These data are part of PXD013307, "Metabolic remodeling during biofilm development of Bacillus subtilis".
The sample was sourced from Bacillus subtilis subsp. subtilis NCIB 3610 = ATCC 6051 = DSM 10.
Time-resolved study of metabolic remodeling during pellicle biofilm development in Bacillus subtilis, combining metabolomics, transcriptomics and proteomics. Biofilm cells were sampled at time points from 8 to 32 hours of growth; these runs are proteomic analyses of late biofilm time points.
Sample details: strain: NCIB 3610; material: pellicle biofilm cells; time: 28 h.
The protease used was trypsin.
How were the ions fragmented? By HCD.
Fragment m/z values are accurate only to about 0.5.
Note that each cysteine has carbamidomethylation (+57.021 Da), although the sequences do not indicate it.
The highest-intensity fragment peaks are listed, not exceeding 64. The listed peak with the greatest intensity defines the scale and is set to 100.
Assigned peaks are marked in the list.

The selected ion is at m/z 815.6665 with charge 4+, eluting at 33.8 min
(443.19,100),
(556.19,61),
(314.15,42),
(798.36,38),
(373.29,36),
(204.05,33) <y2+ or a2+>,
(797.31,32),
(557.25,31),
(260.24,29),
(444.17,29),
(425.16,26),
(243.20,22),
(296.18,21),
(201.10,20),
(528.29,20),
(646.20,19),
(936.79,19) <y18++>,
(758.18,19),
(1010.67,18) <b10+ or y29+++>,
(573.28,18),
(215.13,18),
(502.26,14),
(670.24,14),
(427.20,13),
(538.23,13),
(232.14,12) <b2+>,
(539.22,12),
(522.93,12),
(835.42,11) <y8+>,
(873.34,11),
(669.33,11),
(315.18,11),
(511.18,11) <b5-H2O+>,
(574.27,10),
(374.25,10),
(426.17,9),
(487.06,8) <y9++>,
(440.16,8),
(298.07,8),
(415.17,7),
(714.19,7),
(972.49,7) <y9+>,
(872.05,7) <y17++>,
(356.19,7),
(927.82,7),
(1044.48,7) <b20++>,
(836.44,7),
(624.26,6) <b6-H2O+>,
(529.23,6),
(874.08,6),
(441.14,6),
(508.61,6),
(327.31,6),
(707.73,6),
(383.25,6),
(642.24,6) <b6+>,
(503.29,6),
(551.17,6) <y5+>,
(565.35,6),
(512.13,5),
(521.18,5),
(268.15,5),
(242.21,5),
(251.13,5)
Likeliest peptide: CAPSILHGSSQHIEGTIIGEEAHGARPHLGK (near certain)
Modifications: only the fixed ones
Molecular formula: C139H223N45O44S
Calculated mass: 3258.6316 Da
Mass error: +1.6 ppm
Matched intensity: 15%
Bonds covered: 8 of 30
Taxon: Bacillus subtilis
Observed mass: 3258.637 Da
Order not fixed by the main ion series: C1-A2, P3-L6, H7-I13, G15-E20, E21-A22, G24-R26, P27-K31